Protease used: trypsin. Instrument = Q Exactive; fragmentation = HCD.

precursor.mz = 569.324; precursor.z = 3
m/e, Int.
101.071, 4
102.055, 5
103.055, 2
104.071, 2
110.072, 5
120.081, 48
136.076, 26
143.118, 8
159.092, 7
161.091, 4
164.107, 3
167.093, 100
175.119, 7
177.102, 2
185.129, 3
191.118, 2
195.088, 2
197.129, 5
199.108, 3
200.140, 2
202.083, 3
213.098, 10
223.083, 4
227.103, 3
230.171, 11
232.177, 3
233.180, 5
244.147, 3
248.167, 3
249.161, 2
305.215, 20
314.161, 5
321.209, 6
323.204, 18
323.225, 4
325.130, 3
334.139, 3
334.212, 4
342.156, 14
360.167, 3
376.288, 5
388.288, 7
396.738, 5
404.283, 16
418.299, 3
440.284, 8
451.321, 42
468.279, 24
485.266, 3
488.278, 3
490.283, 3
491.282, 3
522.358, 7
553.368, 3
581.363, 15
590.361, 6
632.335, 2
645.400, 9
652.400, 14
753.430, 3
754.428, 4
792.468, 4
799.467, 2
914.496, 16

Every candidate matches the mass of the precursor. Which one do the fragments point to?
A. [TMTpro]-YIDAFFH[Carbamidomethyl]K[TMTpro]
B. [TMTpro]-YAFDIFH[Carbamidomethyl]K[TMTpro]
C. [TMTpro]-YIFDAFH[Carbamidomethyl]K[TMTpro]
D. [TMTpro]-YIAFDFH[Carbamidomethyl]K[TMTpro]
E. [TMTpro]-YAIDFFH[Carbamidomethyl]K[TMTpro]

The answer is D. Matched b and y ions: 8 for A, 7 for B, 8 for C, 10 for D and 8 for E.

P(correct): 90%
What each peak is: 451.321 is y1, 645.400 is y2, 323.204 is y2 2+, 792.468 is y3, 396.738 is y3 2+, 468.279 is b1, 581.363 is b2, 652.400 is b3, 799.467 is b4, 914.496 is b5, 440.284 is a1, 553.368 is a2, 185.129 is internal-IA, 314.161 is internal-FH[Carbamidomethyl]-CO, 334.139 is internal-AFD, 342.156 is internal-FH[Carbamidomethyl], 110.072 is imm. H, 120.081 is imm. F, 136.076 is imm. Y, 305.215 is intact tag